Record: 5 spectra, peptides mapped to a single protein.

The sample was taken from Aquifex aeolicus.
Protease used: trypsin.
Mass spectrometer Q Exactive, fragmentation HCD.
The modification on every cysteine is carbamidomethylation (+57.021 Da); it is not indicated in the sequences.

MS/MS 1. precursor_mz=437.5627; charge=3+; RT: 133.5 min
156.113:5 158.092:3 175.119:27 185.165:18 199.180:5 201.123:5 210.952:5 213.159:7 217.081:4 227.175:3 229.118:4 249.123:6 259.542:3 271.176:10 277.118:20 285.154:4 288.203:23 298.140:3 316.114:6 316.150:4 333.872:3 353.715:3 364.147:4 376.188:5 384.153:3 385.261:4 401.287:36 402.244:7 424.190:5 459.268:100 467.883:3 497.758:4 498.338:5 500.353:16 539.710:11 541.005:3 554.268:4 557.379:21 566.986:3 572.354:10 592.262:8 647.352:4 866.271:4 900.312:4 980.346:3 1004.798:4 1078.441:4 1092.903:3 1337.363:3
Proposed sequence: FEVTDFIGNIR
Certainty: firm, 99%
Other candidates: n/a
Peak labels: 158.092 y_1-NH3 | 175.119 y_1 | 201.123 int VT | 217.081 int TD | 229.118 int EV | 249.123 a_2 | 271.176 y_2-NH3 | 277.118 b_2 | 285.154 int IGN | 288.203 y_2 | 298.140 int VTD-H2O | 316.150 int VTD | 364.147 int TDF | 376.188 b_3 | 402.244 y_3 | 459.268 y_4 | 572.354 y_5 | 592.262 b_5

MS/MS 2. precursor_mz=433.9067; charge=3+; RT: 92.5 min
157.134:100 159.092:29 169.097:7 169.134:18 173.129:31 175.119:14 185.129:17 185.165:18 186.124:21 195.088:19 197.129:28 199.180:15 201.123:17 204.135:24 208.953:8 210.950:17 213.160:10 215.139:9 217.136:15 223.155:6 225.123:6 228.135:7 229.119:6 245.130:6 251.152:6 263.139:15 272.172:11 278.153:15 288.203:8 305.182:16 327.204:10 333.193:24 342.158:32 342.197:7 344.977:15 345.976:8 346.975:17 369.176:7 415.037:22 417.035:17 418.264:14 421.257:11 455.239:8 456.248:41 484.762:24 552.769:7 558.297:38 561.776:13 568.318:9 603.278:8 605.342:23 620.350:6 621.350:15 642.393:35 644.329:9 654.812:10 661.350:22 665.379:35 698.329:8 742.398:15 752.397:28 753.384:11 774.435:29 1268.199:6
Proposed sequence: AIFGHIQDLTGK
Certainty: firm, 99%
Other candidates: n/a
Peak labels: 157.134 a_2 | 185.129 b_2 | 186.124 y_2-H2O | 201.123 y_4-NH3++ | 204.135 y_2 | 305.182 y_3 | 342.158 int FGH | 418.264 y_4 | 455.239 int IFGH | 456.248 y_8++ | 484.762 y_9++ | 558.297 y_10++ | 621.350 b_6-H2O | 644.329 y_6-NH3 | 661.350 y_6 | 774.435 y_7

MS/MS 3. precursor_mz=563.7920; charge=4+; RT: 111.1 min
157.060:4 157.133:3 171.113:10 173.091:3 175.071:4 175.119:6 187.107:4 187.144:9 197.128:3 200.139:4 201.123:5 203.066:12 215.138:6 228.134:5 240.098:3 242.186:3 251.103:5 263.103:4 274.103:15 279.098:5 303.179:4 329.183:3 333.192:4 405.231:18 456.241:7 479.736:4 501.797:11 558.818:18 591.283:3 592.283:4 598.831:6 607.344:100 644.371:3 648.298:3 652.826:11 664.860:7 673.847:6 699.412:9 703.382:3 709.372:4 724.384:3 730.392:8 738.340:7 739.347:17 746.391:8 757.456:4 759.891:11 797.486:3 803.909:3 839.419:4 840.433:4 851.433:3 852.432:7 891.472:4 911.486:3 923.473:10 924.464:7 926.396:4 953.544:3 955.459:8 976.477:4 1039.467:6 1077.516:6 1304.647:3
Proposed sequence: IKEQFDYDPNFRPVSLAGR
Certainty: firm, 99%
Other candidates: n/a
Peak labels: 175.119 y_1 | 187.107 int VS | 197.128 int PV | 201.123 int SL | 242.186 b_2 | 251.103 int DY-CO | 263.103 int FD | 279.098 int DY | 303.179 y_3 | 329.183 int SLAG | 405.231 y_11+++ | 501.797 y_9++ | 558.818 y_10++ | 598.831 y_11-NH3++ | 607.344 y_11++ | 664.860 y_12++ | 699.412 y_7 | 746.391 y_13++ | 803.909 y_14++ | 1039.467 b_8
Looks chimeric with: GITINITHVEYETAK, charge 3, m/z 563.63; its peaks: 171.113 b_2 | 839.419 y_7 | 976.477 y_8 | 1077.516 y_9 | 1304.647 y_11

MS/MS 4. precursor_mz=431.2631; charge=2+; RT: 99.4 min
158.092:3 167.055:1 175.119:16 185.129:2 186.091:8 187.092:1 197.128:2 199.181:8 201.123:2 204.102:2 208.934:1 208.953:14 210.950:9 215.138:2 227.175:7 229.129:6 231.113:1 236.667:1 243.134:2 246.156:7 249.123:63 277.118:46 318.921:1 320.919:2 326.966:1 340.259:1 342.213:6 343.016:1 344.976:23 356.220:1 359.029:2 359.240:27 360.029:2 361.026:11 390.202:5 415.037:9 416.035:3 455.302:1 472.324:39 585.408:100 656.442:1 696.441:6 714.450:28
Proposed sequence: FELIIAR
Certainty: firm, 99%
Other candidates: n/a
Peak labels: 158.092 y_1-NH3 | 175.119 y_1 | 185.129 int IA | 199.181 int LI-CO | 215.138 int EL-CO | 227.175 int LI | 229.129 y_2-NH3 | 236.667 y_4++ | 243.134 int EL | 246.156 y_2 | 249.123 a_2 | 277.118 b_2 | 340.259 int LII | 342.213 y_3-NH3 | 356.220 int ELI | 359.240 y_3 | 390.202 b_3 | 455.302 y_4-NH3 | 472.324 y_4 | 585.408 y_5 | 696.441 y_6-H2O | 714.450 y_6

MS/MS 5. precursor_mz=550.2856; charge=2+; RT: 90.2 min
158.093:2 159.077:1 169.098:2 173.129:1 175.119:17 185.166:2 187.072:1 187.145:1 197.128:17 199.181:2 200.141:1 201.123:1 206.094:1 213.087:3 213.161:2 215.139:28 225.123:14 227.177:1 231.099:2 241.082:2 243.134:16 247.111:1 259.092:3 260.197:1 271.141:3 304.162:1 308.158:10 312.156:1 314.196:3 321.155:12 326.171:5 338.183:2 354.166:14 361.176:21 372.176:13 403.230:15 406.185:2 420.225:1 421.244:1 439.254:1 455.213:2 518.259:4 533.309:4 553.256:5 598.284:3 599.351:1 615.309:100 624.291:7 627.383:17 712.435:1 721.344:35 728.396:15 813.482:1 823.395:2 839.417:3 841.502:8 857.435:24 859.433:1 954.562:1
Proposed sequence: ELEIPDVER
Certainty: firm, 99%
Other candidates: n/a
Peak labels: 158.093 y_1-NH3 | 175.119 y_1 | 213.087 int PD | 215.139 a_2 | 225.123 b_2-H2O | 243.134 b_2 | 304.162 y_2 | 308.158 y_5++ | 312.156 int PDV | 326.171 int IPD | 354.166 b_3-H2O | 372.176 b_3 | 403.230 y_3 | 455.213 int EIPD | 518.259 y_4 | 598.284 y_5-NH3 | 615.309 y_5 | 728.396 y_6 | 857.435 y_7

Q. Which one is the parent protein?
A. Lysine--tRNA ligase (lysS, O67258).

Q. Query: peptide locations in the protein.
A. FEVTDFIGNIR (44-54), IKEQFDYDPNFRPVSLAGR (141-159), AIFGHIQDLTGK (169-180), ELEIPDVER (443-451), FELIIAR (500-506).

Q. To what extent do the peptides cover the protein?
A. 10% of the sequence (58 out of 597 residues).